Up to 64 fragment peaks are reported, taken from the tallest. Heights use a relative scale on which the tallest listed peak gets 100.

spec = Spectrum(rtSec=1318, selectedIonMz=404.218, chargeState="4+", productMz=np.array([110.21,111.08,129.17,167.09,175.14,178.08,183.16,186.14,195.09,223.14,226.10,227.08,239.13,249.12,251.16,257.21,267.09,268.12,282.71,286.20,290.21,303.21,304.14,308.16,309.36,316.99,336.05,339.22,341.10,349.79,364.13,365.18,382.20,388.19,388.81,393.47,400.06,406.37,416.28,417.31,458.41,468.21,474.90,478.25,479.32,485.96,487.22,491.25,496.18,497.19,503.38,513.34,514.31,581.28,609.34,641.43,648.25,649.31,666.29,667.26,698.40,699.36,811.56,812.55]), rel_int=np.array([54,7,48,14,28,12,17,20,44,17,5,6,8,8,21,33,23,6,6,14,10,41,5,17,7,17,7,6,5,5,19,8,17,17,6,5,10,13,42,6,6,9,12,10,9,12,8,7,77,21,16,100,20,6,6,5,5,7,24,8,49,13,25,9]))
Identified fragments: {"y1": 175.14, "y2": 303.21, "y3": 416.28, "y4": 513.34, "y4 2+": 257.21, "y5": 641.43, "y6": 698.40, "y6 2+": 349.79, "y7": 811.56, "y7 2+": 406.37, "y8 2+": 474.90, "y8 3+": 316.99, "y9 2+": 503.38, "b2": 267.09, "b3": 382.20, "b4": 496.18, "b5": 609.34, "b6": 666.29, "y2-NH3": 286.20, "b3-H2O": 364.13, "b6-H2O": 648.25, "b6-NH3": 649.31, "a2": 239.13, "a4": 468.21, "a5": 581.28, "b9-H2O 2+ or b4-H2O": 478.25, "prec-H2O 4+": 400.06, "Imm-H": 110.21, "y3 M+1": 417.31, "b4 M+1": 497.19, "y4 M+1": 514.31, "b6 M+1": 667.26, "y6 M+1": 699.36, "y7 M+1": 812.55}
Best match: HEDNIGHLGKPIQR
Est. probability: 0.99
Elemental formula: C69H112N24O21 | Calculated mass: 1612.8434 Da | Intensity explained: 67% | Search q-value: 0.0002 | Measured neutral mass: 1612.843 Da | Order not shown by the fragments: H1-E2

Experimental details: Organisms in this study: Rhizobium sp. Leaf68 and Sphingomonas sp. Leaf257. Protein digestion was performed with trypsin. Note that the data were acquired on Orbitrap Fusion with HCD fragmentation. The fragment scans are low resolution (about ±0.5 m/z).